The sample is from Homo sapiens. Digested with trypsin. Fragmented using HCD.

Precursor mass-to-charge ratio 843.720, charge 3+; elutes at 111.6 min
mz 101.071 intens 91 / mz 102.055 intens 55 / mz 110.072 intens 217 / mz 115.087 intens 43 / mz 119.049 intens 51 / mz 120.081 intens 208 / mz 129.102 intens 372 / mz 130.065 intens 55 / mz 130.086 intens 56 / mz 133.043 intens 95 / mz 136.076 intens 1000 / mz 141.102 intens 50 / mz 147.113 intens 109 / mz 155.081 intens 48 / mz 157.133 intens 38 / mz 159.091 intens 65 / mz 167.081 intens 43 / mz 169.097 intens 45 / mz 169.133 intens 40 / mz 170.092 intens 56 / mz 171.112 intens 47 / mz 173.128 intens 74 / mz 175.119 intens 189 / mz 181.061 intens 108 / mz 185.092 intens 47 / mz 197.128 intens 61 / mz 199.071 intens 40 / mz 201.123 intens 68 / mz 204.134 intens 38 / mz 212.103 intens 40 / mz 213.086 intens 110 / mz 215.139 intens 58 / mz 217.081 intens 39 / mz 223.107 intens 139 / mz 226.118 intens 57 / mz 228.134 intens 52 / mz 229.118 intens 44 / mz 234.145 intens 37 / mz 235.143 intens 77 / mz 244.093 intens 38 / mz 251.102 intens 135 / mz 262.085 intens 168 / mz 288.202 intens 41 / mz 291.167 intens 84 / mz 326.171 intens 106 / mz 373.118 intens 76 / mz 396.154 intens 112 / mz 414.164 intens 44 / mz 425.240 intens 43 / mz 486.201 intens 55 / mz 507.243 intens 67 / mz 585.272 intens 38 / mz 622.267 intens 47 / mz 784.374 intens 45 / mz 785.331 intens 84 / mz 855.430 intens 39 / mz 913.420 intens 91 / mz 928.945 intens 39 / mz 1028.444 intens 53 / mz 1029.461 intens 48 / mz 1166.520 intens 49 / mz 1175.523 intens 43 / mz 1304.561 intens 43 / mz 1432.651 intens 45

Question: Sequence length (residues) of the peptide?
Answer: The peptide has 21 residues.

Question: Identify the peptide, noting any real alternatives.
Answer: YSYVC(+57.02)PDLVKEFN(+0.98)KYDTDGSK (very strong)

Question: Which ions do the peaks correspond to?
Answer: imm. E 102.055, imm. F 120.081, y1-H2O 129.102, y1-NH3 130.086, imm. C(cam) 133.043, imm. Y 136.076, y1 147.113, int(PD-CO) 185.092, int(DT-H2O) 199.071, int(DL-CO) 201.123, int(PD) 213.086, int(DT) 217.081, a2 223.107, int(DL) 229.118, y2 234.145, b2 251.102, y3 291.167, int(PDL) 326.171, int(C(+57.02)PD) 373.118, b3-H2O 396.154, b3 414.164, int(PDLV) 425.240, int(C(+57.02)PDL) 486.201, y5 507.243, y6 622.267, y7 785.331, y8 913.420, y16 2+ 928.945, y9 1028.444, y10 1175.523, y11 1304.561, y12 1432.651

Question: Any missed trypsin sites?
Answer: Yes; the enzyme missed 2, after K10 and K14.

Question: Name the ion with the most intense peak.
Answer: m/z 136.076 corresponds to imm. Y, i.e. the immonium ion of tyrosine.

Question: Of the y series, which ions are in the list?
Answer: y1, y2, y3, y5, y6, y7, y8, y9, y10, y11, y12 and y16.